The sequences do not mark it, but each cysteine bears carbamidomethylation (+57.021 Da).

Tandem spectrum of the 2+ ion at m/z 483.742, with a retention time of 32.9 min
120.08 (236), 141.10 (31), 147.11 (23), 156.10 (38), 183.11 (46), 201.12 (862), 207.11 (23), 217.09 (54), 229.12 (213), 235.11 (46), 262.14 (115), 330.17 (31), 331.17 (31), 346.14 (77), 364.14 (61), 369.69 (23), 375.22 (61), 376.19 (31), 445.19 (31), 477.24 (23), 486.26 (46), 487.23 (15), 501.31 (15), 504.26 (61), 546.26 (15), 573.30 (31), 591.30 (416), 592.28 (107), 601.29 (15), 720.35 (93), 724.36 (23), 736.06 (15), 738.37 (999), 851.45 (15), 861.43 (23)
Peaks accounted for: 120.08 [Imm-F], 147.11 [y_1], 201.12 [a_2], 207.11 [FS-CO internal], 229.12 [b_2], 235.11 [FS internal], 262.14 [y_2], 369.69 [y_6 2+], 375.22 [y_3], 376.19 [b_3], 477.24 [LFSE internal], 486.26 [y_4-H2O], 504.26 [y_4], 573.30 [y_5-H2O], 591.30 [y_5], 720.35 [y_6-H2O], 738.37 [y_6], 851.45 [y_7]
Shortlist:
  DLFSELDK, very high
PTMs: none
Calculated mass: 965.4706 Da
Intensity explained: 84%
Cleavages seen: 7 of 7
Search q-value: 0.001
Protein: Ubiquitin carboxyl-terminal hydrolase (LOC101499834, A0A1S2YUY9)
Residues: 157-164
Neutral mass: 965.469 Da
Order taken from the database: none

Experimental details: Sampled organism(s): Cicer arietinum. Phosphoproteome study of chickpea seeds across three sequential developmental phases (nutrient synthesis, accumulation and utilization), spanning the photoheterotrophic developing seed to mature and germinating seeds. TiO2-enriched phosphopeptides from each phase were analysed in triplicate. Conditions of this sample: material: seed; extract: TiO2 phosphopeptide enrichment. Digestion of the proteins employed trypsin. Source instrument: TripleTOF 6600.